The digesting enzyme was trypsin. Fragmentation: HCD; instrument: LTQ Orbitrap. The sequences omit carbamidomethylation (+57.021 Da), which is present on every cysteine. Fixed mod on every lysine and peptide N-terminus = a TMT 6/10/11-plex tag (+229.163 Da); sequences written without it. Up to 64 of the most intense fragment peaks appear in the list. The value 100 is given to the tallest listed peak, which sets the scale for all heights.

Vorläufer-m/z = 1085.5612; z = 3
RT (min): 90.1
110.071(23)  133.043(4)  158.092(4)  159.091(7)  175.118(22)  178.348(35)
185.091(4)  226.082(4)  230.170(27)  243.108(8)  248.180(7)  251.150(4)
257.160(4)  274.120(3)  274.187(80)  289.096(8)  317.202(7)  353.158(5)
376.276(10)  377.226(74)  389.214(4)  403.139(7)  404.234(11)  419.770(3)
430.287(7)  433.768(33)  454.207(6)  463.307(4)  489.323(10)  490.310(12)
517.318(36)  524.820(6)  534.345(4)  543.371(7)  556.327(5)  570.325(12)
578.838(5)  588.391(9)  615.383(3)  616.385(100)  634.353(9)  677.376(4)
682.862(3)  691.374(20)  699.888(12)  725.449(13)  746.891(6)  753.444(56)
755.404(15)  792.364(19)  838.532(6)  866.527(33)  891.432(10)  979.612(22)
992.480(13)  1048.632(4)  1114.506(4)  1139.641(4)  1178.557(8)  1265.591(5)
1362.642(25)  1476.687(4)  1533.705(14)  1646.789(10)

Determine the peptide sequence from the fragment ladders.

The neutral mass calculated from the precursor m/z 1085.5612 and charge 3+ is 3253.662 Da.

Series: y; read from: C-terminus; start: water plus a proton (19.018):
y1 175.118: +156.100 = R
y2 274.187: +99.069 = V
y3 389.214: +115.027 = D
y? 792.364: +403.150 = an unassigned stretch
y? 891.432: +99.068 = V
y? 992.480: +101.048 = T
y? 1178.557: +186.077 = W
y? 1265.591: +87.034 = S
y? 1362.642: +97.051 = P
y? 1476.687: +114.045 = N
y? 1533.705: +57.018 = G
y? 1646.789: +113.084 = L/I
Intact peptide (MH+) less the final y ion: 1607.88 = an unassigned stretch

b ladder, starting at 1.007 for a proton, read from the N-terminus:
b1 317.202: +316.195 = S with the terminal +229.16
b2 404.234: +87.032 = S
b3 517.318: +113.084 = L/I
b4 616.385: +99.067 = V
b5 753.444: +137.059 = H
b6 866.527: +113.083 = L/I
b7 979.612: +113.085 = L/I
b8 1139.641: +160.029 = C(+57.02)

b 1139.641 plus y 1646.789 differs from the neutral mass plus two protons by 469.25 = an unassigned stretch

Result: SSLVHLLC<469.25>LGNPSWTV<403.150>DVR, incomplete where a mass is shown. Any L could be I.

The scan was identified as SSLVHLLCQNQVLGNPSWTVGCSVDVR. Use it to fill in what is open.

469.25 = QNQV (calculated 469.228)
403.150 = GC(+57.02)SV (calculated 403.153)
Whole peptide: calculated 3253.654 Da, measured 3253.662.

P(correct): 0.99
Peak identities: y1 at 175.118, y2 at 274.187, y3 at 389.214, y7 at 792.364, y8 at 891.432, y9 at 992.480, y10 at 1178.557, y11 at 1265.591, y12 at 1362.642, y13 at 1476.687, y14 at 1533.705, y15 at 1646.789, b1 at 317.202, b2 at 404.234, b3 at 517.318, b4 at 616.385, b5 at 753.444, b5²⁺ at 377.226, b6 at 866.527, b6²⁺ at 433.768, b7 at 979.612, b7²⁺ at 490.310, b8 at 1139.641, b8²⁺ at 570.325, b9²⁺ at 634.353, b10²⁺ at 691.374, b11²⁺ at 755.404, y1-NH3 at 158.092, y2-NH3 at 257.160, b10-NH3²⁺ at 682.862, b11-NH3²⁺ at 746.891, a3 at 489.323, a4 at 588.391, a5 at 725.449, a6 at 838.532, int PS at 185.091, int QN at 243.108, int HL at 251.150, int LC at 274.120, int CQ at 289.096, int CQN at 403.139, Imm-H at 110.071, Imm-C(cam) at 133.043, Imm-W at 159.091, intact tag at 230.170